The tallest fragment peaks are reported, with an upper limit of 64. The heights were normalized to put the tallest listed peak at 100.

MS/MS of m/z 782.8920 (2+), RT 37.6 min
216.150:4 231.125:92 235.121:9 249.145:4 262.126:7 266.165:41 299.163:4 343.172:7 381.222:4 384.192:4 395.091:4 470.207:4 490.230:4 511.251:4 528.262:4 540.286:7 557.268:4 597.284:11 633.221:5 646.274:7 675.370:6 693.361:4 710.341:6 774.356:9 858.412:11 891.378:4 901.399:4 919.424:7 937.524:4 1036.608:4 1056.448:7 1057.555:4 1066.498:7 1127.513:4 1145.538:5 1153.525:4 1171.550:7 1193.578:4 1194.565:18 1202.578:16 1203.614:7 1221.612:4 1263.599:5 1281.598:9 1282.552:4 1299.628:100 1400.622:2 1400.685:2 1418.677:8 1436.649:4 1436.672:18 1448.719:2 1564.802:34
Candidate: KHPGTSVNFSEFSK 0.99
Elemental formula: C70H105N19O22
Calculated monoisotopic mass: 1563.7682 Da
Bonds covered: 8 of 13
Precursor neutral mass: 1563.769 Da
Order not shown by the fragments: T5-V7, N8-F9, E11-S13
Peak labels:
y5 597.284
y7 858.412
y10 1145.538
y11 1202.578
y12 1299.628
y13 1436.672
b2 266.165
b10++ 528.262
b13 1418.677
y12-H2O 1281.598
y13-NH3++ 710.341
b13-H2O 1400.685
int. HP 235.121

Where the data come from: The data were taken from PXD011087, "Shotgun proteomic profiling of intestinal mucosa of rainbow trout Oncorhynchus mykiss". Sample origin: Oncorhynchus mykiss. Recorded for this sample: material: posterior intestinal mucosa; treatment: Yersinia ruckeri biotype 2 (A7959-11) bath exposure; time: 3 days post exposure; extract: FASP tryptic digest. Proteolysis was carried out with trypsin. Instrument of acquisition: TripleTOF 5600.